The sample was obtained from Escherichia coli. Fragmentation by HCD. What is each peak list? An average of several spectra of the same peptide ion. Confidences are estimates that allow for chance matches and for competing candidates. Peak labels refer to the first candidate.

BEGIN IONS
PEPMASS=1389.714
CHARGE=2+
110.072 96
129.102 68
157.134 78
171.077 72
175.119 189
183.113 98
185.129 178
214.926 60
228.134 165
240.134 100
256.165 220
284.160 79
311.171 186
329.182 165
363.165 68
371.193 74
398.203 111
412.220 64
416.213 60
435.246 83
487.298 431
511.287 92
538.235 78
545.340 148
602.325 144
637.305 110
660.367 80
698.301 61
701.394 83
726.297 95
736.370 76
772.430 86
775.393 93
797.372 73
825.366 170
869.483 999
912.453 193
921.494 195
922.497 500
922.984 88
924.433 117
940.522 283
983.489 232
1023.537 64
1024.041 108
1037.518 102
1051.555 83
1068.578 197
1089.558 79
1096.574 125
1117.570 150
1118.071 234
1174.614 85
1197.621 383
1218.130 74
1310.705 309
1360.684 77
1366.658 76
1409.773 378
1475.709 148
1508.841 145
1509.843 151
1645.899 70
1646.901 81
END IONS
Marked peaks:
y1 +R	175.119
y4 +LQA	487.298
y5 +D	602.325
y6 +V	701.394
y7 +A	772.430
y8 +P	869.483
y9 +A	940.522
y10 +Q	1068.578
y11 +E	1197.621
y12 +L	1310.705
y13 +V	1409.773
y14 +V	1508.841
y15 +H	1645.899
y20++	1023.537
b3 +AGV	228.134
b4 +T	329.182
b5 +S	416.213
y10-NH3	1051.555
b4-H2O	311.171
b5-H2O	398.203
b6-H2O	511.287
internal APA	240.134
internal LEQ	371.193
imm. H	110.072
y20++ isotope	1024.041
y14 isotope	1509.843
y15 isotope	1646.901
Suggested sequence: AGVTSLGM(+15.99)GGTNAHVVLEQAPAVDLQAR, probability 99%
PTMs: oxidation on M8
Molecular formula: C117H196N36O40S